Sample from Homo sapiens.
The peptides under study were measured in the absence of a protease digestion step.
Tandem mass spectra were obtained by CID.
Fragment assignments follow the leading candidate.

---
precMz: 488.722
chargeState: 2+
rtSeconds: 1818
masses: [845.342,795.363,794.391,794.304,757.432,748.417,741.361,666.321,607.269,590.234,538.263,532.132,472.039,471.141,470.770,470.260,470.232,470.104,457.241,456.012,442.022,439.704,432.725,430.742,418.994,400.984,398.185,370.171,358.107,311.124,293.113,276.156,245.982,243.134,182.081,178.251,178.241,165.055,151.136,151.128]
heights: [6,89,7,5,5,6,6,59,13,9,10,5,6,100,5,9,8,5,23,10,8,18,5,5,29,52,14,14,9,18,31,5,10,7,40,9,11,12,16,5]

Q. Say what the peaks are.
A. 182.081: y1, 293.113: y2-H2O, 311.124: y2, 370.171: b4, 538.263: b6, 607.269: y5, 666.321: b7, 795.363: b8

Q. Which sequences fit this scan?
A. NPASPAQEY
Match probability: 0.99

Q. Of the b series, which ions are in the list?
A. b4, b6, b7 and b8.

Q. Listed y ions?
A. y1, y2 and y5.

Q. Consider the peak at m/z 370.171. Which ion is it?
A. The peak at m/z 370.171 is b4: the first 4 residues (NPAS), charge 1+.

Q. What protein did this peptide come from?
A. Proline-serine-threonine phosphatase-interacting protein 1 (PSTPIP1, O43586), residues 356 to 364.